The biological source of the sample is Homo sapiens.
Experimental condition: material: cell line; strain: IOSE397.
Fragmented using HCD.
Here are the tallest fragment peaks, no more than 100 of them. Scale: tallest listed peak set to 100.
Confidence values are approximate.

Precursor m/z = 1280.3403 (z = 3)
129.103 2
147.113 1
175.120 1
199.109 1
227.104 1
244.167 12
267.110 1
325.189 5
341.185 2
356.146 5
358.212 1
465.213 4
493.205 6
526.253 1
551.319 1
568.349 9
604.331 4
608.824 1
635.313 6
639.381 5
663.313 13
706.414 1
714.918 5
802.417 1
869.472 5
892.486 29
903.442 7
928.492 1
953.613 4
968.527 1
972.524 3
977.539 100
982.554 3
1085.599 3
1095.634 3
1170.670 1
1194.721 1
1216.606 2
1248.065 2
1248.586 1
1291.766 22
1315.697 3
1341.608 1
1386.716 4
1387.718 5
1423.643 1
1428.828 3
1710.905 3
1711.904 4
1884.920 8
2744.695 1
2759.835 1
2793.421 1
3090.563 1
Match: MEKIWHHTFYNELRVAPEEHPVLLTEAPLNPK
Confidence in the match: 0.90
Calculated mass: 3837.9665 Da
Precursor error: +8.5 ppm
Share of listed intensity explained: 71%
Bonds covered: 13 of 31
Order not shown by the fragments: M1-R14, V15-A16, P17-E19, T25-E26, P28-L29
Fragment assignments: y18++ = 977.539, y16++ = 892.486, y12 = 1291.766, y2 = 244.167, y5 = 568.349, internal PEEH = 493.205, internal PLN = 325.189, y8 = 869.472, internal PEE = 356.146, y13++ = 714.918, y6 = 639.381, y13 = 1428.828, y10 = 1095.634, y9 = 982.554, y1-H2O = 129.103, y3-NH3 = 341.185, y1 = 147.113, y18-H2O++ = 968.527, y3 = 358.212, y5-NH3 = 551.319, y13-NH3++ = 706.414, internal PE = 227.104, internal PE-CO = 199.109, y11 = 1194.721, internal EH = 267.110